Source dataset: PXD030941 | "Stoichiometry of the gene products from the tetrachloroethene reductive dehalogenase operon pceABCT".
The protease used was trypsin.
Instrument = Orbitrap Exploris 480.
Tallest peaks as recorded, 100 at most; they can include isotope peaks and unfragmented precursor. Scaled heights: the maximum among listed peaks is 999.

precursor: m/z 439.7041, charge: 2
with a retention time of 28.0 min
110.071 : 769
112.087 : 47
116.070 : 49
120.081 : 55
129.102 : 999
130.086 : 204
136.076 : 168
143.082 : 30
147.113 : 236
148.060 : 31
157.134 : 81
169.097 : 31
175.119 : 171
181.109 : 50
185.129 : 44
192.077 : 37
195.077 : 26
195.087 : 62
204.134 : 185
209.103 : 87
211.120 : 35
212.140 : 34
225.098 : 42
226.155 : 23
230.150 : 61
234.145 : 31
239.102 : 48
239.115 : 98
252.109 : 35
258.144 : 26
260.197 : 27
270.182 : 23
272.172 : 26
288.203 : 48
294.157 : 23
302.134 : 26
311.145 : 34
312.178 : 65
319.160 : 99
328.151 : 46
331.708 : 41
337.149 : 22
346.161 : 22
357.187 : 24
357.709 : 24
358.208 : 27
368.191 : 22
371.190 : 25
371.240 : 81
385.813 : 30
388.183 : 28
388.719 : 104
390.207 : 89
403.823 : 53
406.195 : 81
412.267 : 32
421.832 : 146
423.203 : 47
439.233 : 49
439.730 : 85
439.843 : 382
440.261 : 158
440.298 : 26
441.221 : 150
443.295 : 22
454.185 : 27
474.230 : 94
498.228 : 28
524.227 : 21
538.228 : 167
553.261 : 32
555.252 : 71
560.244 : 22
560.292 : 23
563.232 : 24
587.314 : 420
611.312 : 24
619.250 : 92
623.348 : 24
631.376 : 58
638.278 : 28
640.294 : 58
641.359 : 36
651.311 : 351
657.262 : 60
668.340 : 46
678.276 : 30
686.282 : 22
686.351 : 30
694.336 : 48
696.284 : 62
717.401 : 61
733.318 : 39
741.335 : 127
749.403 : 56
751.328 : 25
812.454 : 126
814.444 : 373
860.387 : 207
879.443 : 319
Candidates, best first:
1. HTSFSN[Deamidated]GK - secure, 99%
Modified residues: deamidation on N6
Molecular formula: C37H55N11O14
Monoisotopic mass: 877.3930 Da
Precursor mass error: +0.7 ppm
Backbone bonds with an ion: 7 of 7
Marked peaks: 110.071 Imm-H, 120.081 Imm-F, 129.102 y1-H2O, 130.086 y1-NH3, 147.113 y1, 195.087 y4-NH3++, 204.134 y2, 211.120 a2, 239.115 b2, 302.134 y3-NH3, 319.160 y3, 388.183 y4-H2O, 406.195 y4, 553.261 y5, 560.244 b5, 640.294 y6, 657.262 b6-H2O, 741.335 y7